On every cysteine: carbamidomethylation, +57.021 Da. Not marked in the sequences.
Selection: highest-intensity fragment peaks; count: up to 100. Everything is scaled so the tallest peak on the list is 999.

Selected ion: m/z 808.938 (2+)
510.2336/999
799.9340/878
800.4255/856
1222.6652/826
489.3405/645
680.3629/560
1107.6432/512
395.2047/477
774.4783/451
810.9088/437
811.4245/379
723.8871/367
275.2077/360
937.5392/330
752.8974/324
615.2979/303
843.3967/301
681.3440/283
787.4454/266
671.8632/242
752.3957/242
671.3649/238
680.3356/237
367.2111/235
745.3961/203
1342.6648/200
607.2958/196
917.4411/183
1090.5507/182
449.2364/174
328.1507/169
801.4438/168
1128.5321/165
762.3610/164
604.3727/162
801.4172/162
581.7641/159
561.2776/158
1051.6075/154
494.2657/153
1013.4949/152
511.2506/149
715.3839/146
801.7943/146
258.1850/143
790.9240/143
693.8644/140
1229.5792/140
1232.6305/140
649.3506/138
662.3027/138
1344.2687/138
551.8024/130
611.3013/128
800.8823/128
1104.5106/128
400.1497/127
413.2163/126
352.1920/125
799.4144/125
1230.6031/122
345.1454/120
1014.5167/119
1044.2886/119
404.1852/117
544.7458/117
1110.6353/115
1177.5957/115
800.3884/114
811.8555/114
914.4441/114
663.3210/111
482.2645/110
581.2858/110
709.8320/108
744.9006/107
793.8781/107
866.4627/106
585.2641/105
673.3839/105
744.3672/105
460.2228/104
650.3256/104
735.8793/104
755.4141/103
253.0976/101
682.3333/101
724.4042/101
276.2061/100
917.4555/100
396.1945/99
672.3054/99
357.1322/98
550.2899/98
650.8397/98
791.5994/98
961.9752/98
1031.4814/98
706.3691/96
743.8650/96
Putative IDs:
* LGSHN(deam)GLYGLDTIKK, near certain
Mods: deamidation on N5; Chemical formula: C72H117N19O23; Calculated monoisotopic mass: 1615.8570 Da; Observed mass: 1615.861 Da
Annotation: y2-NH3 = 258.1850, y2 = 275.2077, a4 = 367.2111, b4 = 395.2047, y4 = 489.3405, b5 = 510.2336, y5 = 604.3727, b12++ = 615.2979, b7-NH3 = 663.3210, y12-H2O++ = 671.3649, y12-NH3++ = 671.8632, b7 = 680.3356, y12++ = 680.3629, y13-NH3++ = 715.3839, y13++ = 723.8871, b14++ = 735.8793, y14++ = 752.3957, y14++ 13C = 752.8974, y7 = 774.4783, precursor-H2O++ = 799.9340, precursor-NH3++ = 800.4255, b8 = 843.3967, y8 = 937.5392, b10 = 1013.4949, y10 = 1107.6432, b11 = 1128.5321, y11 = 1222.6652, b12 = 1229.5792, b13 = 1342.6648

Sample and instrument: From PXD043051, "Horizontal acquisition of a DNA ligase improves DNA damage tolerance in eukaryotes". This one is from Adineta vaga. The sample: material: whole animal soluble protein extract. The protease here was trypsin. The instrument was timsTOF Pro.